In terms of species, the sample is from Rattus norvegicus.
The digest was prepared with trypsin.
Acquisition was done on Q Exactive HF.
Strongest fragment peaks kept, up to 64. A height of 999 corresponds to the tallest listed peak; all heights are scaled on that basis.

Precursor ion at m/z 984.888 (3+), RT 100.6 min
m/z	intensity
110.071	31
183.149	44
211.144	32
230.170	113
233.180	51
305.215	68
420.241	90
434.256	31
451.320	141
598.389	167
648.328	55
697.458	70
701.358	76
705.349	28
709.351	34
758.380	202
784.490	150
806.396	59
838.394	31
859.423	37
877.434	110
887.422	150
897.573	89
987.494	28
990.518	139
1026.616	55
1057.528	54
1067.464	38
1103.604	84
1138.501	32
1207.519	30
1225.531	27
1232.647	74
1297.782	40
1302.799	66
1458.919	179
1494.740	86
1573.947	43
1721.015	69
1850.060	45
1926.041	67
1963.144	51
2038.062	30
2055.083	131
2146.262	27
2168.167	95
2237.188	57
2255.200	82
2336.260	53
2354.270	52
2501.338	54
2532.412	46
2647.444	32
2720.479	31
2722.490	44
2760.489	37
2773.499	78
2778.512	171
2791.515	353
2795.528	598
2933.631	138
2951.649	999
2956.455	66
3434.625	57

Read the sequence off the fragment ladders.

The neutral mass calculated from the precursor m/z 984.888 and charge 3+ is 2951.642 Da.

The y series is read from the C-terminus and starts from water plus a proton (19.018):
y1 451.320: +432.302 = K(+304.21)
y2 598.389: +147.069 = F
y3 697.458: +99.069 = V
y4 784.490: +87.032 = S
y5 897.573: +113.083 = L/I
y6 1026.616: +129.043 = E
y7 1458.919: +432.303 = K(+304.21)
y8 1573.947: +115.028 = D
y9 1721.015: +147.068 = F
y10 1850.060: +129.045 = E
y11 1963.144: +113.084 = L/I
Step from the last y ion to MH+: 989.51 = a gap, not read here

From the N-terminus, the b series, with one proton (1.007) as its origin:
b1 420.241: +419.234 = D with the terminal +304.21
b3 648.328: +228.087 = tentatively M + P, or N + N, order unknown
b4 705.349: +57.021 = G
b5 806.396: +101.047 = T
b6 877.434: +71.038 = A
b7 990.518: +113.084 = L/I
b8 1103.604: +113.086 = L/I
b9 1232.647: +129.043 = E
b11 1494.740: +262.093 = tentatively D + F, or M + M, order unknown

What the steps support is (+304.21)-D<gap 228.087>GTALLEFDK(+304.21)ELSVFK(+304.21); they leave the rest open. L = Leu or Ile.

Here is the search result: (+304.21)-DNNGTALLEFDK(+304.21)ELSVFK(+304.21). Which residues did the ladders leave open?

NN accounts for the 228.087 gap (calc. 228.086).
The whole peptide comes to 2951.643 Da, against 2951.642 measured.

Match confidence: high
Annotated peaks: 1458.919 is y7 | 598.389 is y2 | 784.490 is y4 | 451.320 is y1 | 990.518 is b7 | 877.434 is b6 | 420.241 is b1 | 897.573 is y5 | 1494.740 is b11 | 1103.604 is b8 | 1232.647 is b9 | 697.458 is y3 | 1721.015 is y9 | 305.215 is cleaved tag | 806.396 is b5 | 648.328 is b3 | 1026.616 is y6 | 1963.144 is y11 | 1850.060 is y10 | 1573.947 is y8 | 859.423 is b6-H2O | 2038.062 is b13-H2O | 705.349 is b4